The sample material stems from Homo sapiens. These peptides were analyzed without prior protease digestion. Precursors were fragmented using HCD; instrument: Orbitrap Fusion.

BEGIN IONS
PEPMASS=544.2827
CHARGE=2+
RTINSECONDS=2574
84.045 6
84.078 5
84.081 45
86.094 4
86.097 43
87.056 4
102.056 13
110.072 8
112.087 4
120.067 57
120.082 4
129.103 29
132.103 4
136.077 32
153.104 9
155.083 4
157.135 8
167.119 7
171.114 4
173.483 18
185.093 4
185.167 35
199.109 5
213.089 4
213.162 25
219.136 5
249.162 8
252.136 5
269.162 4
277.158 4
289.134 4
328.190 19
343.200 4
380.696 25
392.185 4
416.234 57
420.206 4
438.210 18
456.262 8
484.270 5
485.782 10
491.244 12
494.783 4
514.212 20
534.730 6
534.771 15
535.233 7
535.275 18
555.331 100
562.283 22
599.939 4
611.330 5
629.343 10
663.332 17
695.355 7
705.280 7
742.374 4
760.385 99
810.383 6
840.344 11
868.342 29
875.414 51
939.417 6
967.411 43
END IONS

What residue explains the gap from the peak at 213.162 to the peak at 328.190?
Here the gap is 115.028, a match for aspartate (D) with its residue mass of 115.027.

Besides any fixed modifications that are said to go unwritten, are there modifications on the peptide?
No, there is none to report.

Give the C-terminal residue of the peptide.
Methionine (M)

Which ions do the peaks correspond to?
ion	m/z
y3 +NRM	420.206
y4 +A	491.244
y5 +A	562.283
y6 +T	663.332
y7 +P	760.385
y7^2+	380.696
y8 +D	875.414
y8^2+	438.210
b2 +VL	213.162
b3 +D	328.190
y2-17	289.134
y7-18	742.374
a2	185.167
internal PTAANR	611.330
imm(L/I)	86.097
imm(N)	87.056
imm(R-17)	112.087

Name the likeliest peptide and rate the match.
{"VLDPTAANRM": "confident, 99%"}

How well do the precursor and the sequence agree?
m/z (calc) = 544.2819; error = +1.5 ppm.